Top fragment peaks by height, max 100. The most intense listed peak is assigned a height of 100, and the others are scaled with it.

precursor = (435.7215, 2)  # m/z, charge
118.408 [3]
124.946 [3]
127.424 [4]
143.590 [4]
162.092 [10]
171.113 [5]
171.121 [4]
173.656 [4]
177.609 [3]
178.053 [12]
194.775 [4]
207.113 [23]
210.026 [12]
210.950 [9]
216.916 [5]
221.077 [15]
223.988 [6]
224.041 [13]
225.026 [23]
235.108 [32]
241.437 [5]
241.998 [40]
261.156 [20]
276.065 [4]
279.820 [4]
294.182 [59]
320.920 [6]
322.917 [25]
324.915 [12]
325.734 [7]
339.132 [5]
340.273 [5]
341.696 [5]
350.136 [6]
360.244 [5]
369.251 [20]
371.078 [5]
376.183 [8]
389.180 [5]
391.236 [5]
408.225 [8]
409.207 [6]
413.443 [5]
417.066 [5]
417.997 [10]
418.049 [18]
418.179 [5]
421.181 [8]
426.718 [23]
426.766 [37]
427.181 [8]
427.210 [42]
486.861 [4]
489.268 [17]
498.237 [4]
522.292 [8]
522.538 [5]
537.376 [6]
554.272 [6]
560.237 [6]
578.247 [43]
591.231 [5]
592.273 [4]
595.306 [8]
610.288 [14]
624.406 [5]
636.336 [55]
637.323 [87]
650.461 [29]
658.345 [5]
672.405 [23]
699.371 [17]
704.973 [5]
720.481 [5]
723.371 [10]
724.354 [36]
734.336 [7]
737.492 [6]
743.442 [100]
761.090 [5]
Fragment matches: 207.113 = a2+, 235.108 = b2+, 261.156 = y2+, 376.183 = y3+, 426.718 = p-H2O++, 427.210 = p-NH3++, 489.268 = y4+, 592.273 = b5-H2O+, 610.288 = b5+, 636.336 = y5+, 723.371 = y6+
Possible sequences:
1. FSFIDNK	0.98
Calculated monoisotopic mass: 869.4283 Da
Mass error: +0.1 ppm
Intensity explained: 22%
Backbone bonds with an ion: 5 of 6
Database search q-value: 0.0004
Neutral mass: 869.428 Da

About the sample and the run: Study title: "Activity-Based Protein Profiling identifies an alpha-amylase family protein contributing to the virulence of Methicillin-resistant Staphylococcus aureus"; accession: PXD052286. Source species: Staphylococcus aureus. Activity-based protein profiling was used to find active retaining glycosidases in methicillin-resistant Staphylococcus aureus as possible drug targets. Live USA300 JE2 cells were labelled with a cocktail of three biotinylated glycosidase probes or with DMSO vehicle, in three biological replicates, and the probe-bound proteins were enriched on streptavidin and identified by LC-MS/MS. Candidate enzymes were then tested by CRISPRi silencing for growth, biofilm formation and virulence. Conditions of this sample: strain: USA300 JE2; material: cells; medium: tryptic soy agar with 100 mM MgCl2; time: 24 h growth; extract: streptavidin enrichment of probe-labelled proteins. Protease for the digest: trypsin. Instrument and fragmentation method: LTQ Orbitrap, CID.